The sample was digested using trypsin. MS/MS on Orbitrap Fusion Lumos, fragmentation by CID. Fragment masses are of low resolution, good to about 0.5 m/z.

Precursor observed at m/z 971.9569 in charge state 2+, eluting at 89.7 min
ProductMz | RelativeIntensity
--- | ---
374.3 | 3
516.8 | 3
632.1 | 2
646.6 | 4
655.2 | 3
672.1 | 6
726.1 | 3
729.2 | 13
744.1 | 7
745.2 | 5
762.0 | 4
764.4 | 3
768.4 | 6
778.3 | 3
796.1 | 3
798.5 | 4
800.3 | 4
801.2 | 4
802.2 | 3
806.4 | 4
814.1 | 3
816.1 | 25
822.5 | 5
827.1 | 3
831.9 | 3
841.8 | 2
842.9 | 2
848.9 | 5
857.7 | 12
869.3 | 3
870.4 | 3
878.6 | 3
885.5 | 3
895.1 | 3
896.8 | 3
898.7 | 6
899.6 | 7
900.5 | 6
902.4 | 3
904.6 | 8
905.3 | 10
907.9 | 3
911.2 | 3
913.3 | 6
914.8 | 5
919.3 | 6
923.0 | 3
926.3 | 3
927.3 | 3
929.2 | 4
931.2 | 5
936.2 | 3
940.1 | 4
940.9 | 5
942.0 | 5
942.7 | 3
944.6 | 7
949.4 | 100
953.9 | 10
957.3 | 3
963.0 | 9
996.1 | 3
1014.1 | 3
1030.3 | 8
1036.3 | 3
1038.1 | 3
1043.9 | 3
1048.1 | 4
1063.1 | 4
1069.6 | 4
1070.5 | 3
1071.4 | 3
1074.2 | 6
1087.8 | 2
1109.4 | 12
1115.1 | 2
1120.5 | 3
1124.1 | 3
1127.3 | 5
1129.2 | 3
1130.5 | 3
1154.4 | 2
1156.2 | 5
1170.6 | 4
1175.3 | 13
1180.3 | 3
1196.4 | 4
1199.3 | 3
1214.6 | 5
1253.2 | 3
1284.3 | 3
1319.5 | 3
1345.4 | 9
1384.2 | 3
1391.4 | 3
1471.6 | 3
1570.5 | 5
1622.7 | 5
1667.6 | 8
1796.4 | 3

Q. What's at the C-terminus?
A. Residue: arginine (R).

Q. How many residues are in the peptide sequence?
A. Peptide length = 19 residues.

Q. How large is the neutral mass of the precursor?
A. By the relation M = (m/z − 1.00728) × 2, M is 1941.899 Da.

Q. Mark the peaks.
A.
655.2: y7-NH3
672.1: y7
729.2: y8
796.1: b7-H2O
814.1: b7
816.1: y9
857.7: y17^2
895.1: b8-H2O
905.3: y18-H2O^2
913.3: b8
929.2: y10
963.0: precursor-H2O^2
1030.3: y11
1109.4: b10-H2O
1127.3: b10
1196.4: b11-H2O
1471.6: y15

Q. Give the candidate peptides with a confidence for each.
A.
- DLWGGGC(nem)VTISGPSNGAAR [high, 99%]

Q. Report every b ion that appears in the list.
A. b7, b8 and b10.

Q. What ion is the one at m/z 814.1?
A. Peak m/z 814.1 -> b7: the first 7 residues (DLWGGGC), charge 1+.